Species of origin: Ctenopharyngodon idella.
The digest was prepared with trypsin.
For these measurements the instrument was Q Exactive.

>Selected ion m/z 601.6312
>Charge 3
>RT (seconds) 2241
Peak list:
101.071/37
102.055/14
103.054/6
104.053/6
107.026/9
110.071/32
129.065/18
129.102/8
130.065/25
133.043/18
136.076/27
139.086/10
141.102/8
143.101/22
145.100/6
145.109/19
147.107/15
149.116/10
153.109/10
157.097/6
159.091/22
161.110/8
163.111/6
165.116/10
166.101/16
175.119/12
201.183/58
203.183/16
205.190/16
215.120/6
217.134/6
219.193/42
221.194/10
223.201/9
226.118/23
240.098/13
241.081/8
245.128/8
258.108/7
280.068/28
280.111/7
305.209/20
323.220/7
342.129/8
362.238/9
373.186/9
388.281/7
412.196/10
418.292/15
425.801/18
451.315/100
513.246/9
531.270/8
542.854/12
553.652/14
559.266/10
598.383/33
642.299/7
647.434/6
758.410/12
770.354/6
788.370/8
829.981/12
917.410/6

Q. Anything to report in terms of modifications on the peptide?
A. Yes (carbamidomethylation on C9 and an iTRAQ 8-plex tag on K11).

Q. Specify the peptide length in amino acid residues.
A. Residue count: 11.

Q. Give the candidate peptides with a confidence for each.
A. FPQWTQEQC(+57.02)FK(+304.21), probability 99%

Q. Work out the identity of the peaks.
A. 101.071 immonium Q; 102.055 immonium E; 133.043 immonium C(cam); 159.091 immonium W; 217.134 a2+; 245.128 b2+; 305.209 whole tag; 373.186 b3+; 412.196 PQW internal; 451.315 y1+; 513.246 PQWT internal; 531.270 a4+; 559.266 b4+; 598.383 y2+; 642.299 b5-H2O+; 758.410 y3+; 770.354 b6-H2O+; 788.370 b6+; 917.410 b7+

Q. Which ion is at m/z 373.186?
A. The ion b3+ gives the peak at m/z 373.186; it corresponds to the first 3 residues (FPQ), charge 1+.

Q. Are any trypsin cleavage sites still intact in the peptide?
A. There are none.

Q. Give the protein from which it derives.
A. Lysozyme g (lysg, B5AC75), residues 131 to 141.